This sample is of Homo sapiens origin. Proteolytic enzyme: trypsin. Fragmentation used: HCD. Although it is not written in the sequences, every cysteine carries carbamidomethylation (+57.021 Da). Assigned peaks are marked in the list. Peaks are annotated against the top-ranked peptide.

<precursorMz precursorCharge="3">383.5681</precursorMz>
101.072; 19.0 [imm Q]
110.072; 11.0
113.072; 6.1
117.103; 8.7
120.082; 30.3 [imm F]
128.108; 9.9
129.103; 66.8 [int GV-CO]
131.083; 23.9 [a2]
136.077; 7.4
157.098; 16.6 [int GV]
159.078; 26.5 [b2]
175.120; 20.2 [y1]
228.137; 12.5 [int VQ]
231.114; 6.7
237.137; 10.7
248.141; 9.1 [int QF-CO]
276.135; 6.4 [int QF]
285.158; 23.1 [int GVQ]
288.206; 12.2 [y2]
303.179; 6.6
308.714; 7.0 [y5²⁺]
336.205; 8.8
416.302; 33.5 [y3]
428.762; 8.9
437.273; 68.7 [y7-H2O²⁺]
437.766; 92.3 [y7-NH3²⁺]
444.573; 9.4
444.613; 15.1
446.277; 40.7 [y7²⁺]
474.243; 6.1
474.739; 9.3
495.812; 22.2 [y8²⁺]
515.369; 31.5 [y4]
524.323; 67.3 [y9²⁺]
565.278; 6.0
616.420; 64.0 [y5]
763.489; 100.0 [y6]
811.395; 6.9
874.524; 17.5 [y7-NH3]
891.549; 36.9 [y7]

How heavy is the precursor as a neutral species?
The value is 1147.682 Da, the product of (m/z − 1.00728) and 3.

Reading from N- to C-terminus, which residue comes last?
It is arginine (R).

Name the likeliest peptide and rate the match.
{"TGVQFTVKLR": "99%"}

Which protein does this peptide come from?
Signal transducer and activator of transcription 1-alpha/beta (STAT1, P42224), residues 337 to 346.

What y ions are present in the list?
y1, y2, y3, y4, y5, y6, y7, y8 and y9.

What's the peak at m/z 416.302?
The peak at m/z 416.302 comes from y3, that is, the last 3 residues (KLR), charge 1+.